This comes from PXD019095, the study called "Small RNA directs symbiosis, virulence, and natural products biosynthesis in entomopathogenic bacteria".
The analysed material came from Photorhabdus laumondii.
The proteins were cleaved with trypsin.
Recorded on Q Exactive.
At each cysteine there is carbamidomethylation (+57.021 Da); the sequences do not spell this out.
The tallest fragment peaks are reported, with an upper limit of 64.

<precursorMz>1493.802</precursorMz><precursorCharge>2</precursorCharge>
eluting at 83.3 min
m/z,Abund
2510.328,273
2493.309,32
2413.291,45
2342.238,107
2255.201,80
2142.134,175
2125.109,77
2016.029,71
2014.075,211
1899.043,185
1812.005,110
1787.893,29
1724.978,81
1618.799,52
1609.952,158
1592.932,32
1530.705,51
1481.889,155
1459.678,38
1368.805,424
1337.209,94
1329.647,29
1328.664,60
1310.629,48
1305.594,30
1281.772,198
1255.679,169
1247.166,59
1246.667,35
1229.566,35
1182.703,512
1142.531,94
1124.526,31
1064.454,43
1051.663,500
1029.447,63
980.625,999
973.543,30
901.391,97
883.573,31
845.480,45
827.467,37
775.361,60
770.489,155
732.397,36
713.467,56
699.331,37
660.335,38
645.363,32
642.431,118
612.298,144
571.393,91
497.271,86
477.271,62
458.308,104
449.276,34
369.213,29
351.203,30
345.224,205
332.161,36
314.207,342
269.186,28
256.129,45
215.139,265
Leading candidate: TLVYPASLQDSSDQLSVMAPLGAALLGLR, 99%
Mods: none
Elemental formula: C132H220N34O42S
Theoretical neutral mass: 2985.5845 Da
Explained intensity: 88%
Bond coverage: 25 of 28
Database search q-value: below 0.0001
Protein: Regulator of nucleoside diphosphate kinase (rnk, A0A6L9JLE4)
Marked peaks: b2 (215.139), internal PAS (256.129), b3 (314.207), internal YPA (332.161), y3 (345.224), internal PASL (369.213), a4 (449.276), y4 (458.308), b4 (477.271), internal PASLQ (497.271), y5 (571.393), internal PASLQD (612.298), y6 (642.431), b6 (645.363), y7 (713.467), b7 (732.397), y8 (770.489), b8-H2O (827.467), b8 (845.480), y9 (883.573), b9 (973.543), y10 (980.625), y11 (1051.663), y12 (1182.703), y25-H2O^2 (1246.667), y25-NH3^2 (1247.166), y25^2 (1255.679), y13 (1281.772), y26^2 (1337.209), y14 (1368.805), y15 (1481.889), y16-NH3 (1592.932), y16 (1609.952), b15 (1618.799), y17 (1724.978), y18 (1812.005), y19 (1899.043), y20 (2014.075), y21-NH3 (2125.109), y21 (2142.134), y22 (2255.201), y23 (2342.238), y24 (2413.291), y25-NH3 (2493.309), y25 (2510.328)